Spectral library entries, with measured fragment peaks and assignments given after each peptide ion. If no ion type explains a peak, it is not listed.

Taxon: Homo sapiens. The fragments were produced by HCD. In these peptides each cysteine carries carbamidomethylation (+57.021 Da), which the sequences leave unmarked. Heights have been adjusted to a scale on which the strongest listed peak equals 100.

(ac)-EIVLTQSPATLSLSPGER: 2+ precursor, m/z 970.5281
{285.14, 100.0} <b2>
{384.21, 78.7} <b3>
{1127.61, 76.2} <y11>
{175.12, 64.7} <y1>
{458.24, 48.6} <y4>
{1214.64, 45.7} <y12>
{545.27, 37.5} <y5>
{745.38, 32.3} <y7>
{1443.75, 22.9} <y14>
{313.15, 19.3} <internal QSP>
{1342.70, 15.5} <y13>
{598.34, 14.2} <b5>
{215.14, 12.6} <internal LT>
{858.47, 12.5} <y8>
{441.21, 12.1} <y4-NH3>
{959.51, 11.3} <y9>
{230.11, 10.9} <internal TQ>
{317.14, 10.7} <internal TQS>
{658.35, 9.5} <y6>
{580.33, 9.5} <b5-H2O>
{197.13, 9.3} <internal LT-H2O>
{257.15, 8.6} <a2>
{172.06, 8.5} <b1>
{185.09, 8.2} <internal SP>
{356.22, 8.0} <a3>
{1325.68, 8.0} <y13-NH3>
{1556.82, 7.5} <y15>
{430.23, 7.3} <internal LTQS>
{216.10, 6.8} <internal QS>
{101.07, 6.7} <imm(Q)>
{213.16, 6.7} <internal IV>
{212.10, 6.2} <internal TQ-H2O>
How sure: very high

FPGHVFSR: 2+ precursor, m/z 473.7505
{400.21, 100.0} <y7(2+)>
{120.08, 86.8} <imm(F)>
{702.37, 56.7} <y6>
{323.18, 56.0} <y5(2+)>
{110.07, 46.0} <imm(H)>
{508.29, 43.9} <y4>
{409.22, 40.0} <y3>
{351.69, 27.6} <y6(2+)>
{799.42, 20.6} <y7>
{175.12, 18.3} <y1>
{645.34, 17.9} <y5>
{217.13, 17.4} <a2>
{391.21, 13.3} <y3-H2O>
{195.09, 12.7} <internal GH>
{292.14, 11.8} <internal PGH>
{245.13, 10.6} <b2>
{237.13, 7.4} <internal HV>
{262.15, 7.2} <y2>
{155.08, 5.6} <internal PG>
{294.16, 5.5} <internal GHV>
{334.17, 5.5} <b6-H2O(2+)>
{411.21, 4.7} <a4>
{284.14, 4.5} <b3-H2O>
{209.14, 4.0} <internal HV-CO>
{538.28, 3.8} <b5>
{227.12, 3.7} <b2-H2O>
{167.09, 3.4} <internal GH-CO>
{439.21, 3.1} <b4>
{510.28, 3.1} <a5>
{392.19, 3.0} <y3-NH3>
{112.09, 2.9} <imm(R-NH3)>
{158.09, 2.7} <y1-NH3>
{685.34, 2.6} <b6>
{464.74, 2.4} <prec-H2O(2+)>
{127.09, 2.2} <internal PG-CO>
{491.26, 1.1} <y4-NH3>
{247.14, 1.1} <internal VF>
How sure: very high